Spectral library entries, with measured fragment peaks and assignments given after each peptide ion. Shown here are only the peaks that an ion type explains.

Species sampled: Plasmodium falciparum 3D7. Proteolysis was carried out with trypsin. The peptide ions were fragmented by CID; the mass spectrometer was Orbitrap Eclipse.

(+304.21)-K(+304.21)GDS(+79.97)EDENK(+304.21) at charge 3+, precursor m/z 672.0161
455.2867 1.00 = b_3^2
611.8324 0.81 = b_6-98^2
694.4066 0.62 = y_3
660.8209 0.55 = b_6^2
489.7976 0.46 = b_4-98^2
1007.4981 0.29 = y_6-98
565.3637 0.26 = y_2
554.3188 0.25 = b_5-98^2
938.4764 0.22 = y_5
1105.4755 0.21 = y_6
809.4336 0.19 = y_4
451.3207 0.16 = y_1
725.3425 0.16 = b_7^2
733.3748 0.15 = b_8-98^2
676.3978 0.12 = y_3-18
782.3635 0.12 = b_8^2
369.2624 0.11 = b_1^2
676.3515 0.10 = b_7-98^2
1179.5477 0.10 = y_8-98
920.4596 0.09 = y_5-18
1222.6575 0.06 = b_6-98
305.2145 0.06 = whole tag
538.7857 0.05 = b_4^2
Confidence: 99%